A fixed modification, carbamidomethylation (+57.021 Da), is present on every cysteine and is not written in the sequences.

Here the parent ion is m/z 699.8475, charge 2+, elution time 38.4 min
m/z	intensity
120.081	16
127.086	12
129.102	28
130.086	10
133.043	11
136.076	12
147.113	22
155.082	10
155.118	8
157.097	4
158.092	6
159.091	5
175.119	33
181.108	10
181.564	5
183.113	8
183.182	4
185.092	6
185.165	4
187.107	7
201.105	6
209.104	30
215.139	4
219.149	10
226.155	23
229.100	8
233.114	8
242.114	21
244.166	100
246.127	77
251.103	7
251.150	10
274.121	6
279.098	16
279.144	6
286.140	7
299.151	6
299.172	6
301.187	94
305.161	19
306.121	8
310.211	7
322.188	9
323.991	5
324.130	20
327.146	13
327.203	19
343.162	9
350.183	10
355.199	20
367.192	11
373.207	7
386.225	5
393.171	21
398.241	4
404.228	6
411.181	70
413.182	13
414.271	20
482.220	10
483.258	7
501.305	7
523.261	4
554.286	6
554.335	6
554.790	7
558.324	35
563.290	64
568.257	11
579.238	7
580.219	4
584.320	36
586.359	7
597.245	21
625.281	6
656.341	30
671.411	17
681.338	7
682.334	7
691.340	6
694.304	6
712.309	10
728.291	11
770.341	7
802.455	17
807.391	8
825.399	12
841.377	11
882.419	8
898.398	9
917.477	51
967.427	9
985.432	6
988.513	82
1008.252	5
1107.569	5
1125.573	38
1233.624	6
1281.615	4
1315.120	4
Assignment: CLHADMLGSLGPK
Confidence in the match: near certain
Formula: C59H99N17O18S2
Intensity explained: 65%
Cleavages seen: 11 of 12
Precursor neutral mass: 1397.680 Da
What each peak is: [(127.086, "GP-CO internal"), (129.102, "y1-H2O"), (130.086, "y1-NH3"), (133.043, "a1"), (147.113, "y1"), (155.082, "GP internal"), (181.108, "HA-CO internal"), (209.104, "HA internal"), (226.155, "y2-H2O"), (244.166, "y2"), (246.127, "a2"), (251.150, "LH internal"), (274.121, "b2"), (301.187, "y3"), (322.188, "LHA internal"), (324.130, "HAD internal"), (327.203, "y7-H2O^2+"), (355.199, "SLGP internal"), (393.171, "b3-H2O"), (411.181, "b3"), (414.271, "y4"), (482.220, "b4"), (501.305, "y5"), (554.286, "y11-H2O^2+"), (554.790, "y11-H2O^2+ M+1"), (558.324, "y6"), (563.290, "y11^2+"), (579.238, "b5-H2O"), (597.245, "b5"), (671.411, "y7"), (691.340, "prec-NH3^2+"), (728.291, "b6"), (802.455, "y8"), (841.377, "b7"), (898.398, "b8"), (917.477, "y9"), (985.432, "b9"), (988.513, "y10"), (1107.569, "y11-H2O"), (1125.573, "y11")]

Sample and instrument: organism=Homo sapiens. The sample: clinical group: histologically normal; time: adult; material: monocytes; extract: basic reversed-phase peptide fractionation; method: basic reversed-phase fractionation, LTQ Orbitrap Elite; fraction: 21. Dissociation method: HCD.